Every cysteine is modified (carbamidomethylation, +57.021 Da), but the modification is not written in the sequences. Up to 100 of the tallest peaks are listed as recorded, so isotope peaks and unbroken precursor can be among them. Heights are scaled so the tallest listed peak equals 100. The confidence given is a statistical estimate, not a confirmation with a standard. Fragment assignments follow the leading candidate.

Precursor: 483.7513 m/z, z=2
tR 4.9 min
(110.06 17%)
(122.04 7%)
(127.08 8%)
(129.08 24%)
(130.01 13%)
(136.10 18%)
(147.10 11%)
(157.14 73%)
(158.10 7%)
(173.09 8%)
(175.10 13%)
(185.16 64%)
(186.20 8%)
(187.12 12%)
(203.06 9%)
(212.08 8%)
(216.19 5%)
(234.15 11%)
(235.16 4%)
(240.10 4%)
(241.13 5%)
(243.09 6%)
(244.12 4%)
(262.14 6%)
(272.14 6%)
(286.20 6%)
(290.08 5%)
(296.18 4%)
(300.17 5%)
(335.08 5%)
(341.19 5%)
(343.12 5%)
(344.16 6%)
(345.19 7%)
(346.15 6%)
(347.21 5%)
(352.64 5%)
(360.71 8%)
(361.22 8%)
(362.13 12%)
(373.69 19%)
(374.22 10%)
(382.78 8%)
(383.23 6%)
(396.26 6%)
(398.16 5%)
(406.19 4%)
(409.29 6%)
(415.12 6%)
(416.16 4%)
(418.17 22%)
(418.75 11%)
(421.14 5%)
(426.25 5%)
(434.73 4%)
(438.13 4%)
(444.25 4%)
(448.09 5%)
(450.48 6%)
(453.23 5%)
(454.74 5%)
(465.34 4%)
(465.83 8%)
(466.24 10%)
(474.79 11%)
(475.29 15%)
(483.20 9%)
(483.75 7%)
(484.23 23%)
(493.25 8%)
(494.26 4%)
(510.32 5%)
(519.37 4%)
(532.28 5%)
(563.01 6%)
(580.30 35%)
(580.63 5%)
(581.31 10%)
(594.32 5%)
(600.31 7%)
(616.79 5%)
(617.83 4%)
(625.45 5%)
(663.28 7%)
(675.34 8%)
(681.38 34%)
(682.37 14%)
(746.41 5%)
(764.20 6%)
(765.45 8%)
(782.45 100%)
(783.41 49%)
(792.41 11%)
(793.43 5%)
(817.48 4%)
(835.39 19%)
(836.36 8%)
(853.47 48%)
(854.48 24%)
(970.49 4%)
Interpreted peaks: 147.10 -> y1+ +K; 234.15 -> y2+ +S; 362.13 -> y3+ +Q; 493.25 -> y4+ +M; 580.30 -> y5+ +S; 681.38 -> y6+ +T; 782.45 -> y7+ +T; 853.47 -> y8+ +A; 185.16 -> b2+ +IA; 286.20 -> b3+ +T; 129.08 -> y1-H2O+; 216.19 -> y2-H2O+; 345.19 -> y3-NH3+; 765.45 -> y7-NH3+; 835.39 -> y8-H2O+; 157.14 -> a2+; 792.41 -> a8+; 474.79 -> precursor-H2O++; 682.37 -> y6+ isotope; 783.41 -> y7+ isotope; 854.48 -> y8+ isotope
Assignment: IATTSMQSK
Confidence: firm, 99%
PTMs: none | Error: +3.0 ppm | Explained intensity: 50% | Cleavages seen: 8 of 8 | Taxon: Nitrosopumilus maritimus | Neutral mass: 965.488 Da

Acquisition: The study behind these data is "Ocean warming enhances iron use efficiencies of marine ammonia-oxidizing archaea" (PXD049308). The origin of the sample is Nitrosopumilus maritimus SCM1. Sample details: strain: SCM1; material: whole cells; medium: trace metal clean medium with 1 mM ammonia. The enzyme used for digestion was trypsin. What were the spectra measured on? Orbitrap Fusion. Fragment m/z values are accurate only to about 0.5.